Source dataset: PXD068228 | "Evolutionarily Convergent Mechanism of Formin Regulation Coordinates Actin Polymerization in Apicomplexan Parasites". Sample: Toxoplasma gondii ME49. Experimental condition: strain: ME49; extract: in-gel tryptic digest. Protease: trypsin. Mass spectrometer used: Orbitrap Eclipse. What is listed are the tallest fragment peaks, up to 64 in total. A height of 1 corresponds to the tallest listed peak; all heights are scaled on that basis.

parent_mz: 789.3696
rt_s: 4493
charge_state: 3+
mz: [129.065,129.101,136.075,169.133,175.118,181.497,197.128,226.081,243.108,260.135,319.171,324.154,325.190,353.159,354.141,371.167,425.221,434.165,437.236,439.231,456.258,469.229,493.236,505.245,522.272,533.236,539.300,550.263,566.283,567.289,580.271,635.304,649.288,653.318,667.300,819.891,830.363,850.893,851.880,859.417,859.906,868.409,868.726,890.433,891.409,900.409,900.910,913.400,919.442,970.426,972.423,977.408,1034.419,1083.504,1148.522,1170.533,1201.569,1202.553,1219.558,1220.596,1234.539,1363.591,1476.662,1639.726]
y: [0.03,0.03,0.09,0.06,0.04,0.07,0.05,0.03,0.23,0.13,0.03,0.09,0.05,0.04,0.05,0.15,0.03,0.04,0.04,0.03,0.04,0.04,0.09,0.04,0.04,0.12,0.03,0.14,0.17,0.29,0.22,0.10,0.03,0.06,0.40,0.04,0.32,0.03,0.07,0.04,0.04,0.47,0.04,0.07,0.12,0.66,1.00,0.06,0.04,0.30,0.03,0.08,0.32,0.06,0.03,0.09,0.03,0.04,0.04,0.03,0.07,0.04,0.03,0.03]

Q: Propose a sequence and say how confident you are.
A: GANQPVPPELESLGM(ox)YSSSSSGR
Reliability: 99%

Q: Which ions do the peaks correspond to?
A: 900.91 -> y17^2 iso1; 900.41 -> y17^2; 868.41 -> y17-CH4SO^2; 667.30 -> y7; 1034.42 -> y10; 830.36 -> y8; 970.43 -> y10-CH4SO; 567.29 -> b6; 243.11 -> b3; 580.27 -> y6; 566.28 -> internal-PPELE; 371.17 -> b4; 550.26 -> b6-NH3; 891.41 -> y17-H2O^2; 1170.53 -> y12-CH4SO; 136.08 -> Imm-Y; 493.24 -> y5; 324.15 -> internal-PPE; 977.41 -> y9; 890.43 -> b9; 1234.54 -> y12; 851.88 -> y16^2; 1083.50 -> y11-CH4SO; 169.13 -> internal-PV-CO; 653.32 -> internal-PPELES; 913.40 -> y9-CH4SO; 354.14 -> b4-NH3; 197.13 -> internal-PV; 437.24 -> internal-PPEL; 353.16 -> b4-H2O; 1363.59 -> y13; 175.12 -> y1; 469.23 -> internal-PELE; 226.08 -> b3-NH3; 129.07 -> b2; 319.17 -> y3; 439.23 -> internal-NQPV; 649.29 -> y7-H2O; 1476.66 -> y14

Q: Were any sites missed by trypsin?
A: Missed cleavages: none.

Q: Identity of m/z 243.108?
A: The peak at m/z 243.108 is assigned to b3, which represents the first 3 residues (GAN), charge 1+.